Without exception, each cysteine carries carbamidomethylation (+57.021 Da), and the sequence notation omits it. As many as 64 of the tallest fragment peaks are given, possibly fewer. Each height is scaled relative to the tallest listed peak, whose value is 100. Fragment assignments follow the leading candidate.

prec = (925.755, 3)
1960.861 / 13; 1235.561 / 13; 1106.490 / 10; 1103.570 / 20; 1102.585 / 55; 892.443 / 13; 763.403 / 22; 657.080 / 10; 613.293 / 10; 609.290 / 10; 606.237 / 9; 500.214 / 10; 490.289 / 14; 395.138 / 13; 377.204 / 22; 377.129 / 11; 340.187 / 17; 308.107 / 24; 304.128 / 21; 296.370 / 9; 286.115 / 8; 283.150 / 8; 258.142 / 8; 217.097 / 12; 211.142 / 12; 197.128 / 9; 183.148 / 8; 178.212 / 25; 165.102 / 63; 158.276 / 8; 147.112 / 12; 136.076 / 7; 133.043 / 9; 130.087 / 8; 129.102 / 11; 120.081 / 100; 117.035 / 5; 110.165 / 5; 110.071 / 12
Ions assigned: 110.071 Imm-H, 120.081 Imm-F, 129.102 y1-H2O+, 130.087 y1-NH3+, 133.043 Imm-C(cam), 136.076 Imm-Y, 147.112 y1+, 183.148 internal PL-CO, 211.142 internal PL, 258.142 y2-H2O+, 308.107 b2+, 340.187 internal PLE, 377.129 b3-H2O+, 377.204 y3+, 395.138 b3+, 490.289 y4+, 763.403 y6+, 892.443 y7+, 1102.585 y9+
Possible sequences:
* FCSINSGLHSYMEM(ox)PLECILTEK (prob. 45%)
* FCSINSGLHSYM(ox)EMPLECILTEK (prob. 45%)
These differ only in where the modification sits.
Neutral mass: 2774.243 Da

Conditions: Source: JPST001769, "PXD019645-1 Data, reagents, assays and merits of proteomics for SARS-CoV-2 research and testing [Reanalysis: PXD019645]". Peptides were produced with trypsin as the protease. The experiment used Orbitrap Fusion Lumos as its mass spectrometer.